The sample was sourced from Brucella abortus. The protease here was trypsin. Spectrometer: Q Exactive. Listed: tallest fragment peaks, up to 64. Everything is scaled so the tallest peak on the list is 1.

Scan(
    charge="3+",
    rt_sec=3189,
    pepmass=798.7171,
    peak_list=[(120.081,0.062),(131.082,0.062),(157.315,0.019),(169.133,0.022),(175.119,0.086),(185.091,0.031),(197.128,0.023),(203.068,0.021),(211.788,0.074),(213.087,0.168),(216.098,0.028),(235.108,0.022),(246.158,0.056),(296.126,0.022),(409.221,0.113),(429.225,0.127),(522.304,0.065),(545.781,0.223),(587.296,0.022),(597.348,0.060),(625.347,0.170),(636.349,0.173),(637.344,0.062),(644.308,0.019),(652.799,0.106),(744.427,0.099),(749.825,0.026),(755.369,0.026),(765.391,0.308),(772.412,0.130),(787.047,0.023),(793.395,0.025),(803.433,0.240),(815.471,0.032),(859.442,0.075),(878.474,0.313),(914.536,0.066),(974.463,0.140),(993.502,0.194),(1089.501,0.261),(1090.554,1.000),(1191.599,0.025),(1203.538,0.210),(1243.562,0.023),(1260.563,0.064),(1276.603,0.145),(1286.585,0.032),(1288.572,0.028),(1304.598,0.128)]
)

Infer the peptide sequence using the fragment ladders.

The precursor ion at m/z 798.7171 carries charge 3+, so its neutral mass is 2393.129 Da.

Reading the y ions from the C-terminus, with water plus a proton (19.018) as the start:
y1 175.119: +156.101 = R
y2 246.158: +71.039 = A
y3 409.221: +163.063 = Y
y4 522.304: +113.083 = L/I
y5 636.349: +114.045 = N
y6 765.391: +129.042 = E
y7 878.474: +113.083 = L/I
y8 993.502: +115.028 = D
y9 1090.554: +97.052 = P
y10 1191.599: +101.045 = T
Subtract the last y ion from the whole peptide (MH+): 1202.54 = a stretch that the mass alone does not identify

From a start of one proton (1.007), the b ions read from the N-terminal end:
b ion 429.225: +428.218 = a stretch that the mass alone does not identify
b ion 625.347: +196.122 = a gap that may be P + V (this step gives no order)
b ion 772.412: +147.065 = F
b ion 859.442: +87.030 = S
b ion 974.463: +115.021 = D
b ion 1089.501: +115.038 = D
b ion 1203.538: +114.037 = N
b ion 1304.598: +101.060 = T

These singly charged ions give only part of the sequence: [428.218 Da][196.122 Da]FSDDNTPDLENLYAR. L stands for leucine or isoleucine, which have the same mass.

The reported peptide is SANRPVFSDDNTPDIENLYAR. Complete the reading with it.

428.218 = SANR (calculated 428.213)
196.122 = PV (calculated 196.121)
Total: 2393.125 Da calculated, 2393.129 Da from the precursor.

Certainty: confident
What each peak is:
m/z 1090.55: y(9)
m/z 878.47: y(7)
m/z 765.39: y(6)
m/z 1089.50: b(10)
m/z 545.78: y(9)(2+)
m/z 1203.54: b(11)
m/z 993.50: y(8)
m/z 636.35: y(5)
m/z 625.35: b(6)
m/z 213.09: internal PD
m/z 974.46: b(9)
m/z 772.41: b(7)
m/z 1304.60: b(12)
m/z 429.23: b(4)
m/z 409.22: y(3)
m/z 652.80: b(12)(2+)
m/z 175.12: y(1)
m/z 859.44: b(8)
m/z 522.30: y(4)
m/z 131.08: a(2)
m/z 120.08: imm F
m/z 597.35: a(6)
m/z 246.16: y(2)
m/z 1286.59: b(12)-H2O
m/z 185.09: internal PD-CO
m/z 216.10: internal NT
m/z 1191.60: y(10)
m/z 197.13: internal PV
m/z 587.30: y(10)-H2O(2+)
m/z 169.13: internal PV-CO
m/z 235.11: internal FS
m/z 203.07: internal SD